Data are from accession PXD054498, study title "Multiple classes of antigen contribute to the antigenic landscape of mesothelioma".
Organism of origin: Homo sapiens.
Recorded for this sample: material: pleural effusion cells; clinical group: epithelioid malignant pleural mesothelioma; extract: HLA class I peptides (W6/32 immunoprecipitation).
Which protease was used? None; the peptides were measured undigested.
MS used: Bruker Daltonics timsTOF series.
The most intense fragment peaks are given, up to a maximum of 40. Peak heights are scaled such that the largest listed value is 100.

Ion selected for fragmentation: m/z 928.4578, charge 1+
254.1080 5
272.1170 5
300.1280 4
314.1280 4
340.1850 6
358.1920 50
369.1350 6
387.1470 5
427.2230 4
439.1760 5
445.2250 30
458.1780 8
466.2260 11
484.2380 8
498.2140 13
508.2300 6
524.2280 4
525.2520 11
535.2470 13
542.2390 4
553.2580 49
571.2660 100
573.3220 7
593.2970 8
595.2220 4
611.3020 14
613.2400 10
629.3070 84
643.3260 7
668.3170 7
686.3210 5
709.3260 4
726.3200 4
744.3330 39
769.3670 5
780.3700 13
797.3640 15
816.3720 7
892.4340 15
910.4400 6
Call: IADPSSPEL 0.99
Modifications: none; Formula: C40H65N9O16; Monoisotopic mass: 927.4549 Da; Share of listed intensity explained: 76%; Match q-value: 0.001; Protein: Epidermal growth factor receptor kinase substrate 8-like protein 1 (EPS8L1, Q8TE68)
Fragment assignments:
PSS-H2O internal 254.1080
PSS internal 272.1170
SPE internal 314.1280
y3-H2O 340.1850
y3 358.1920
DPSS internal 387.1470
y4 445.2250
b5-H2O 466.2260
b5 484.2380
PSSPE internal 498.2140
b6-H2O 553.2580
b6 571.2660
y6-H2O 611.3020
y6 629.3070
b7 668.3170
y7-H2O 726.3200
y7 744.3330
a8 769.3670
b8 797.3640
parent-H2O 910.4400